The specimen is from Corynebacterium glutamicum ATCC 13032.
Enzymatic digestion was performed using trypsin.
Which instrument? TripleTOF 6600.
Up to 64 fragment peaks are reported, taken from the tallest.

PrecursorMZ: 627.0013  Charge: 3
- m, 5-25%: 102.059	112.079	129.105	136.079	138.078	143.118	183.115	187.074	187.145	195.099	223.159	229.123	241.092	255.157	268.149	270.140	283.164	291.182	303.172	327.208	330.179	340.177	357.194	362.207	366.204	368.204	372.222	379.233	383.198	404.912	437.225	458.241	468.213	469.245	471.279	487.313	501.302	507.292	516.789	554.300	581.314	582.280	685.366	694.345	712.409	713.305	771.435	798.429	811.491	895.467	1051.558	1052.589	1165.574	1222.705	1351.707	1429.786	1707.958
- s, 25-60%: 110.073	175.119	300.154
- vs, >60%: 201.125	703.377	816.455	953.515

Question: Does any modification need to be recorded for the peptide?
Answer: None to report.

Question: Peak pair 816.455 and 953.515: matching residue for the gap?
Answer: The residue matching the gap of 137.060 is histidine (H), residue mass 137.059.

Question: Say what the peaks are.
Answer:
- imm. H, 110.073
- y1+, 175.119
- a2+, 201.125
- b2+, 229.123
- EGI internal, 300.154
- y2+, 303.172
- y3-NH3+, 357.194
- y6-H2O+, 685.366
- y6+, 703.377
- y7+, 816.455
- y8+, 953.515
- y9+, 1052.589
- y11+, 1222.705
- y12+, 1351.707

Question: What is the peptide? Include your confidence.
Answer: VEEGIEGLVHISELAQR (0.99)